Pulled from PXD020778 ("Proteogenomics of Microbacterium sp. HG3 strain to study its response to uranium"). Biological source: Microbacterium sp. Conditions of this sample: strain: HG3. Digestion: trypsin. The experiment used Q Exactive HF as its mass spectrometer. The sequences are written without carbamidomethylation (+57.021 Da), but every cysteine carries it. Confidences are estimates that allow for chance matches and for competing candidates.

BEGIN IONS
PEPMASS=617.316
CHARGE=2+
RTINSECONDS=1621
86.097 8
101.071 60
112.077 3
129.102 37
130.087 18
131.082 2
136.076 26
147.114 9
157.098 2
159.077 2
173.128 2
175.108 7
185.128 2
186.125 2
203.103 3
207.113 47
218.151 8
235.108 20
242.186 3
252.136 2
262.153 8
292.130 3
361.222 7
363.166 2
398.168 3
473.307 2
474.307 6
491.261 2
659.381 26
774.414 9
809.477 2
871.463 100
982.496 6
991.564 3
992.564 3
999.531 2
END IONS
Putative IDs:
1) AYQPDGQLVSR	0.99
Modifications: none
Molecular formula: C53H84N16O18
Calculated mass: 1232.6149 Da
Intensity explained: 75%
Cleavages seen: 7 of 10
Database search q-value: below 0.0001
Observed mass: 1232.617 Da
Residues the ladder does not order: A1-Y2, G6-Q7, S10-R11
Labelled peaks: 262.153 (y2); 361.222 (y3); 474.307 (y4); 659.381 (y6); 774.414 (y7); 871.463 (y8); 999.531 (y9); 235.108 (b2); 363.166 (b3); 982.496 (y9-17); 491.261 (y9-18^2); 207.113 (a2); 292.130 (int(YQ)); 398.168 (int(QPDG)); 86.097 (immonium L/I); 101.071 (immonium Q); 136.076 (immonium Y)